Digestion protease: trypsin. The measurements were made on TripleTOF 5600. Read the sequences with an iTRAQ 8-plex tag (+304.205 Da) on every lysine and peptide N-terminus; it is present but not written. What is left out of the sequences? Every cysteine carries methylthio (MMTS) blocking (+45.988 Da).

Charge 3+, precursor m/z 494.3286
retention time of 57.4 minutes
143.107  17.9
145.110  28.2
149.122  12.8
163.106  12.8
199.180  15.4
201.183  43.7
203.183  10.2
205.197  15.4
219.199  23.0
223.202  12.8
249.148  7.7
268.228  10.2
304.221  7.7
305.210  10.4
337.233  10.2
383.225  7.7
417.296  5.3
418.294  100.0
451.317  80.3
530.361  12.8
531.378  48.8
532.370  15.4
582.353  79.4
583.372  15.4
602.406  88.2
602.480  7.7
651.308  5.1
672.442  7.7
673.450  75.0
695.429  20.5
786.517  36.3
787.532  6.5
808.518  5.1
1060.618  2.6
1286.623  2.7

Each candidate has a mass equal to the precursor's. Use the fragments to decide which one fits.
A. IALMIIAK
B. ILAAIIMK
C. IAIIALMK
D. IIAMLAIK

Option: B; peptide: ILAAIIMK.

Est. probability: 99%
Interpreted peaks: y1 at 451.32, y2 at 582.35, y3 at 695.43, y4 at 808.52, b1 at 418.29, b2 at 531.38, b3 at 602.41, b4 at 673.45, b5 at 786.52, whole tag at 305.21